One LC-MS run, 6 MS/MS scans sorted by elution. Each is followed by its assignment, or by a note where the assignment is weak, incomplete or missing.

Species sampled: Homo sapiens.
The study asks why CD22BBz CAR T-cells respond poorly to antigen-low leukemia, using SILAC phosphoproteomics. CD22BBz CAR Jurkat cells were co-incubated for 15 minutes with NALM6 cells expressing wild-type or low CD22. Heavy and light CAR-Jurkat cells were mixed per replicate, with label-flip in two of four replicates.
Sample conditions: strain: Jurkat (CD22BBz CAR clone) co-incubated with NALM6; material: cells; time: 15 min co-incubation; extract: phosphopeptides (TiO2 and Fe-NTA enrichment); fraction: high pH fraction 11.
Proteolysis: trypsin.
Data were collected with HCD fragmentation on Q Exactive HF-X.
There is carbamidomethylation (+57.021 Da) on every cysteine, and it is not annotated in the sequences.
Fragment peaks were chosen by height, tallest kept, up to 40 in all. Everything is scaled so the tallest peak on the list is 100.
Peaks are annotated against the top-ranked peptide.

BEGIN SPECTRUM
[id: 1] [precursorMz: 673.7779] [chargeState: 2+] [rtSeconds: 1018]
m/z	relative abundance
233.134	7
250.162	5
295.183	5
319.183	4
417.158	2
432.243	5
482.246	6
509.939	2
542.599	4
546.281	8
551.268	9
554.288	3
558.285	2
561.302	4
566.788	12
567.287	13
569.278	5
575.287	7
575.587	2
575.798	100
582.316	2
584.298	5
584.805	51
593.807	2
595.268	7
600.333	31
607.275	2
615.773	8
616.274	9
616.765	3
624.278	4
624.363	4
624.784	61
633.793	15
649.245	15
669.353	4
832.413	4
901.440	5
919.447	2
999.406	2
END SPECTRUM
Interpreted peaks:
y2 +NR[Label:13C(6)]	295.183
y3 +H	432.243
y5 +PA	600.333
b2 +SR[Label:13C(6)]	250.162
b3 +S[Phospho]	417.158
y6-H3PO4	669.353
y7-H3PO4	832.413
b2-NH3	233.134
b3-H3PO4	319.183
b4-H3PO4	482.246
b5-H3PO4	649.245
precursor-H3PO4(2+)	624.784
Best match: SR[Label:13C(6)]S[Phospho]YS[Phospho]PAHNR[Label:13C(6)]
Estimated probability: 90%
Next best: S[Phospho]R[Label:13C(6)]SYS[Phospho]PAHNR[Label:13C(6)] (prob. 5%)
PTMs: a heavy SILAC label on R2, phosphorylation on S3, phosphorylation on S5 and a heavy SILAC label on R10
Matched intensity: 34%
Species: Homo sapiens

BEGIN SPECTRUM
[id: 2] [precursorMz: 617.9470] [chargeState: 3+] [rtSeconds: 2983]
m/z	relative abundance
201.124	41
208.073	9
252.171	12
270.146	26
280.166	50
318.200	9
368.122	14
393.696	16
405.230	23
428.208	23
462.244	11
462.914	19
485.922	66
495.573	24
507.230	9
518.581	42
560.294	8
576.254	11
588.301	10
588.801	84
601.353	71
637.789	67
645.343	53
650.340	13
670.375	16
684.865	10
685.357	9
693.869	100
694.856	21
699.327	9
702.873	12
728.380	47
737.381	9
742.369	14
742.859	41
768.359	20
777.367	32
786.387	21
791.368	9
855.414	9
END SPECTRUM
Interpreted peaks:
y2 +HR[Label:13C(6)]	318.200
y3 +S	405.230
y5 +PV	601.353
y6 +S[Phospho]	768.359
y11(2+)	637.789
y13(2+) +PL	742.859
y13(3+)	495.573
b2 +SL	201.124
b3 +S[Phospho]	368.122
y6-H3PO4	670.375
y10-H3PO4(2+)	560.294
y11-H3PO4(2+)	588.801
y12-H3PO4(2+)	645.343
y13-H3PO4(2+)	693.869
y14-H3PO4(2+)	777.367
b3-H3PO4	270.146
Best match: SLS[Phospho]PLGGR[Label:13C(6)]DDS[Phospho]PVSHR[Label:13C(6)]
Estimated probability: 95%
PTMs: phosphorylation on S3, a heavy SILAC label on R8, phosphorylation on S11 and a heavy SILAC label on R16
Matched intensity: 58%
Species: Homo sapiens

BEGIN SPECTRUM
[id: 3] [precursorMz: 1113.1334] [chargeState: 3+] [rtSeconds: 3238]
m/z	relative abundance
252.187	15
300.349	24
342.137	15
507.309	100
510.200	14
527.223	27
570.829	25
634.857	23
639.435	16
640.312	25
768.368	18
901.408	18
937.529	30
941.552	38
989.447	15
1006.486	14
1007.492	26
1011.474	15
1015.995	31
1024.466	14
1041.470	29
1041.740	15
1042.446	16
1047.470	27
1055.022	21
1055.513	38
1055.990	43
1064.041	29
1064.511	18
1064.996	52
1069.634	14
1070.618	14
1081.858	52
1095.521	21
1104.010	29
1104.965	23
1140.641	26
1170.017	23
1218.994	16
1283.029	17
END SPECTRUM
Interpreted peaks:
y2 +TK[Label:2H(4)]	252.187
y5 +PSA	507.309
y6 +K[Label:2H(4)]	639.435
y9 +NST	941.552
y11 +AQ	1140.641
y11(2+)	570.829
y13(2+) +GA	634.857
y22(2+)	1218.994
b10	901.408
y22-H3PO4(2+)	1170.017
b5-H2O	342.137
b7-H2O	527.223
b8-H2O	640.312
b9-H2O	768.368
Best match: GTGSGGQLQDLDCSS[Phospho]S[Phospho]DDEGAAQNSTK[Label:2H(4)]PSATK[Label:2H(4)]
Estimated probability: 15%
Next best: GTGSGGQLQDLDCS[Phospho]SS[Phospho]DDEGAAQNSTK[Label:2H(4)]PSATK[Label:2H(4)] (prob. 15%); GTGSGGQLQDLDCS[Phospho]S[Phospho]SDDEGAAQNSTK[Label:2H(4)]PSATK[Label:2H(4)] (prob. 15%)

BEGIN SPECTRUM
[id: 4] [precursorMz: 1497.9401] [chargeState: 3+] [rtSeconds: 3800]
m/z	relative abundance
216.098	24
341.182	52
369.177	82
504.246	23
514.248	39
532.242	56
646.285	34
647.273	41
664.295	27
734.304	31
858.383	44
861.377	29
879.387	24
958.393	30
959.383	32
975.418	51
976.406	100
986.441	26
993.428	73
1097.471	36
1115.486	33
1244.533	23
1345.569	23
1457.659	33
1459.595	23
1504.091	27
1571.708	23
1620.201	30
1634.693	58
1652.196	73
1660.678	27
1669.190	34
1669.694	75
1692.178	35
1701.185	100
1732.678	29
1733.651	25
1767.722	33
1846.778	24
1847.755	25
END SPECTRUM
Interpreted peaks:
y4	514.248
y7 +SQE	858.383
y8 +Q	986.441
y9 +E	1115.486
y10 +E	1244.533
y11 +T	1345.569
b2 +QS	216.098
b6	664.295
b8 +SQ	879.387
b9 +N	993.428
y9-H2O	1097.471
y14-H3PO4	1634.693
y25-H3PO4(2+)	1504.091
y29-H3PO4(2+)	1701.185
b4-NH3	369.177
b5-NH3	532.242
b6-H2O	646.285
b6-NH3	647.273
b7-NH3	734.304
b8-H2O	861.377
b9-H2O	975.418
b9-NH3	976.406
Best match: QSGLYDSQNPPTVNNCAQDR[Label:13C(6)]ES[Phospho]PDGS[Phospho]YTEEQSQESEM[Oxidation]K[Label:2H(4)]
Estimated probability: 85%
PTMs: a heavy SILAC label on R20, phosphorylation on S22, phosphorylation on S26, oxidation on M37 and a SILAC label on K38
Matched intensity: 61%
Species: Homo sapiens

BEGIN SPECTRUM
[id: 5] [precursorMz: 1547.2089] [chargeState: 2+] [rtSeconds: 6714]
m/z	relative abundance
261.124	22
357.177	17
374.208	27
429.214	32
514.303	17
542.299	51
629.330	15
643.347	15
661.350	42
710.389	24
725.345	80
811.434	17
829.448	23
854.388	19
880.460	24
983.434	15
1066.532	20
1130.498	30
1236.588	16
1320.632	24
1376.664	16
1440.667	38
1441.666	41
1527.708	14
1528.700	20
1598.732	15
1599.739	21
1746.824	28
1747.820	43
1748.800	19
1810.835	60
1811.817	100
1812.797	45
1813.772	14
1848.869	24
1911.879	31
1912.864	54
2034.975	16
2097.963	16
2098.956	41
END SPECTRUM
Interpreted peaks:
y6	725.345
y7 +E	854.388
y8 +E	983.434
y9 +F	1130.498
y12 +PNV	1440.667
y13 +S	1527.708
y14 +A	1598.732
y16 +PD	1810.835
y17 +T	1911.879
y19 +SV	2097.963
y6-CH4SO	661.350
y12-CH4SO	1376.664
y16-CH4SO	1746.824
b4-H3PO4	357.177
int PYI	374.208
int PAPY	429.214
int PAPYI	542.299
int PAPYIS	629.330
y12 13C	1441.666
y13 13C	1528.700
y14 13C	1599.739
y16-CH4SO 13C	1747.820
Best match: S[Phospho]TSVPAPYISVTPDASPNVFEEPESNM[Oxidation]K[Label:2H(4)]
Estimated probability: 55%
Next best: STS[Phospho]VPAPYISVTPDASPNVFEEPESNM[Oxidation]K[Label:2H(4)] (prob. 30%)

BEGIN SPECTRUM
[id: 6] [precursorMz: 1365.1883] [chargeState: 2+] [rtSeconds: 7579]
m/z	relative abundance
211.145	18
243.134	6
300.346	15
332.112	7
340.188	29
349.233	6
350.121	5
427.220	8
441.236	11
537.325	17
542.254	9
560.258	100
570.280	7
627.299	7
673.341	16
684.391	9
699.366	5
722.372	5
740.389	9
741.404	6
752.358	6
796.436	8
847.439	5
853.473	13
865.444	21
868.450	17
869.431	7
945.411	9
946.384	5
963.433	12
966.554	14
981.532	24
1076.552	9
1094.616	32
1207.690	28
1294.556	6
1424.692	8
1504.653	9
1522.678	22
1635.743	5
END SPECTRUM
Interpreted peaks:
y3 +ESD	350.121
y5 +PL	560.258
y6 +L	673.341
y14	1522.678
y15 +L	1635.743
b7	796.436
b8 +G	853.473
b9 +L	966.554
b10 +Q	1094.616
b11 +L	1207.690
y3-H2O	332.112
y5-H2O	542.254
y14-H3PO4	1424.692
y14-H2O	1504.653
int IP	211.145
int LE	243.134
int PLE	340.188
int PLES	427.220
int PTLE	441.236
int PTLEE	570.280
int PTLEEG	627.299
Best match: IIPTLEEGLQLPS[Phospho]PTATSQLPLESD
Estimated probability: 50%
Next best: IIPTLEEGLQLPSPTATS[Phospho]QLPLESD (prob. 20%); IIPTLEEGLQLPSPTAT[Phospho]SQLPLESD (prob. 15%); IIPTLEEGLQLPSPT[Phospho]ATSQLPLESD (prob. 5%)
Species: Homo sapiens